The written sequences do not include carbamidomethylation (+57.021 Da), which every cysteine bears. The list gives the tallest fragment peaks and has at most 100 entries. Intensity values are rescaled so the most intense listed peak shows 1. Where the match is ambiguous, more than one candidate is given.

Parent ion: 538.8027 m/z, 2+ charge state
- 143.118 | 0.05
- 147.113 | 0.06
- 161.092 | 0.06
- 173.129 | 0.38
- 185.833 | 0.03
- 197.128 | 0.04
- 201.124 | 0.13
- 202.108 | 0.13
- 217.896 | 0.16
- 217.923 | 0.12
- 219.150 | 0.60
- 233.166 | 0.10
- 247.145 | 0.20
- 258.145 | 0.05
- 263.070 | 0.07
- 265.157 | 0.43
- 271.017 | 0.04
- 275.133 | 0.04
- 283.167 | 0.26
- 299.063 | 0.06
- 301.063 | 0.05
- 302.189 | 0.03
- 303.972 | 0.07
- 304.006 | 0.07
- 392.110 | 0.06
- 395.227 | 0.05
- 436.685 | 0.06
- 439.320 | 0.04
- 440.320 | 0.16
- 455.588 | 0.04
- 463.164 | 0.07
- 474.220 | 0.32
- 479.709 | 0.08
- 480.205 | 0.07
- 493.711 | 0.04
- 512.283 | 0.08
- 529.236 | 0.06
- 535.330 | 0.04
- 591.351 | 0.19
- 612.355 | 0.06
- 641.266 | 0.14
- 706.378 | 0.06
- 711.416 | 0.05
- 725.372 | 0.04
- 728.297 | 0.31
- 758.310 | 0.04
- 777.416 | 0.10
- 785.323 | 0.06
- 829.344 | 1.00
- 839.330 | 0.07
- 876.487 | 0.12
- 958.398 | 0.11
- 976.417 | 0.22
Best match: SIVADPVTFK - 0.99
Modifications: none
Elemental formula: C50H81N11O15
Monoisotopic mass: 1075.5914 Da
Observed mass: 1075.591 Da
Order not fixed by the main ion series: S1-I2, P6-V7, T8-F9
Fragment annotation: 147.113 y1, 395.227 y3, 591.351 y5, 706.378 y6, 777.416 y7, 876.487 y8, 201.124 b2, 173.129 a2

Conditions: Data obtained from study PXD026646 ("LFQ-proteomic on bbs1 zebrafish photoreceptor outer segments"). Origin (species): Danio rerio. Recorded for this sample: material: photoreceptor outer segments (retina); genotype: wild type sibling; time: adult, 5 months; extract: sucrose gradient enriched outer segments. The digestion used trypsin. Setup: Q Exactive HF, HCD.